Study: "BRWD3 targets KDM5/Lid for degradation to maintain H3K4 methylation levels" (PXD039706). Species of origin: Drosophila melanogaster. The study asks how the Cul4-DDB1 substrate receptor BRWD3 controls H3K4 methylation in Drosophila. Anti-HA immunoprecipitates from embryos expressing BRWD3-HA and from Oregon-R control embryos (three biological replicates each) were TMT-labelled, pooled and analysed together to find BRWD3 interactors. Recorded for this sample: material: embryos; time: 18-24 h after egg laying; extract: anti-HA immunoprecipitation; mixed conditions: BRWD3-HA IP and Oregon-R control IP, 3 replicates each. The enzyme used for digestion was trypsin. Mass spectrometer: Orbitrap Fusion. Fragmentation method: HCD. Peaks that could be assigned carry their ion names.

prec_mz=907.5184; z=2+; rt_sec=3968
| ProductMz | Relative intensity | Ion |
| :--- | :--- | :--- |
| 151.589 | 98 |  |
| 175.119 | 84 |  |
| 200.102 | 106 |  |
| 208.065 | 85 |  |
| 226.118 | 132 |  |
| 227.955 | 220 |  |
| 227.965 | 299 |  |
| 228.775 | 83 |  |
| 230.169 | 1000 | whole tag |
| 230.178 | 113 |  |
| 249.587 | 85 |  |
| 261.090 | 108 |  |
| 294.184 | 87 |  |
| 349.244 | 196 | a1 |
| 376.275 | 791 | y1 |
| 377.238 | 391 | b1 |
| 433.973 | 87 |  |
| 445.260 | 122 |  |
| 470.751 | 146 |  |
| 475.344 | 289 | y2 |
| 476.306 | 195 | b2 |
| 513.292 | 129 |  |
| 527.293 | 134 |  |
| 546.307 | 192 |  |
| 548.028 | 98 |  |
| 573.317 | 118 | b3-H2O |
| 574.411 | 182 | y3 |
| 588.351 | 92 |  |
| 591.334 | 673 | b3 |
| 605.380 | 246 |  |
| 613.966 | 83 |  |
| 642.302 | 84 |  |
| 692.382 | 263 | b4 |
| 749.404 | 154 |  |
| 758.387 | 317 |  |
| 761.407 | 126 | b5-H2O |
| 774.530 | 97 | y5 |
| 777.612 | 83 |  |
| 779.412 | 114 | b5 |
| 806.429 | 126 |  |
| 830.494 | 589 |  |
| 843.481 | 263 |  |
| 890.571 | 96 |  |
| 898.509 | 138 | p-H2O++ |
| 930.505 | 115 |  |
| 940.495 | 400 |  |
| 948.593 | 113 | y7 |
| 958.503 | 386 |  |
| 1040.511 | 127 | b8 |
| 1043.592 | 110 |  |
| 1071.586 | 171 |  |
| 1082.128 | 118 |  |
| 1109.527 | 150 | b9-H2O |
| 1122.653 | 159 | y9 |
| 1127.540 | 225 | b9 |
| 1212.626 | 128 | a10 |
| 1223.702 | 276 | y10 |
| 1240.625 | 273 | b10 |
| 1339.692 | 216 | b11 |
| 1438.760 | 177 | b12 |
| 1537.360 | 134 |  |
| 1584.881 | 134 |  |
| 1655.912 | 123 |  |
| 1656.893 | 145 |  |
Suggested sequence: (tmt)-FVDTSSSSSLVVK(tmt)
Estimated confidence: 99%
Alternatives: none
Elemental formula: C75[13C]8H138N16[15N]2O26
Calculated mass: 1813.0239 Da
Matched intensity: 50%
Backbone bonds with an ion: 11 of 12
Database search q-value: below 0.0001
From protein: Something that sticks like glue, isoform A (snama, Q9XZ21)
Organism: Drosophila melanogaster
Neutral mass: 1813.022 Da
Order taken from the database: none